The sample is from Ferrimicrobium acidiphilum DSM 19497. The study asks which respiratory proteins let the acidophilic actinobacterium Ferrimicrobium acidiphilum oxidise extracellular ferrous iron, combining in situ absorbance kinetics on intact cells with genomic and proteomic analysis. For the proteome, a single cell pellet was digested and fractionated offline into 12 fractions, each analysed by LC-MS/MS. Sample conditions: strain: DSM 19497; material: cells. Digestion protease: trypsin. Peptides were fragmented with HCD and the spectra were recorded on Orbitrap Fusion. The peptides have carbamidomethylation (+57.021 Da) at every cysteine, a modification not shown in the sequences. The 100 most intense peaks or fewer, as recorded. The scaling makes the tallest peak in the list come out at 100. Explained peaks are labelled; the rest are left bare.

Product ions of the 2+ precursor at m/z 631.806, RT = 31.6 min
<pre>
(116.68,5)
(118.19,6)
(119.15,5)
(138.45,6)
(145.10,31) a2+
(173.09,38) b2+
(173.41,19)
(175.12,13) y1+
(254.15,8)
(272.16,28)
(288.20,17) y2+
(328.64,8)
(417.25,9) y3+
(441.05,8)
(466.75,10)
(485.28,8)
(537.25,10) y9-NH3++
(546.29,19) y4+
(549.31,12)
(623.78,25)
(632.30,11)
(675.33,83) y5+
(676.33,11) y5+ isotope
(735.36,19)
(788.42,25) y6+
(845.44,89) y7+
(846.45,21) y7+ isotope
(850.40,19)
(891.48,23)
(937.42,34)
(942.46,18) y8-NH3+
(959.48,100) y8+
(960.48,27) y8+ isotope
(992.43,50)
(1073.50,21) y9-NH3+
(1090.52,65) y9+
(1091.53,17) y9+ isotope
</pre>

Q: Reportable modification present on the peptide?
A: No reportable modification.

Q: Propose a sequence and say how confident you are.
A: TAMNGIEEELR
Confidence: 99%
Competing matches: none

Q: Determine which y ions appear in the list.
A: y1, y2, y3, y4, y5, y6, y7, y8 and y9.

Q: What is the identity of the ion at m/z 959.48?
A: That peak, m/z 959.48, is y8+: the last 8 residues (NGIEEELR), charge 1+.

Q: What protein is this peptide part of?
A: UvrABC system protein B (uvrB2, A0A0D8FUI3), residues 256 to 266.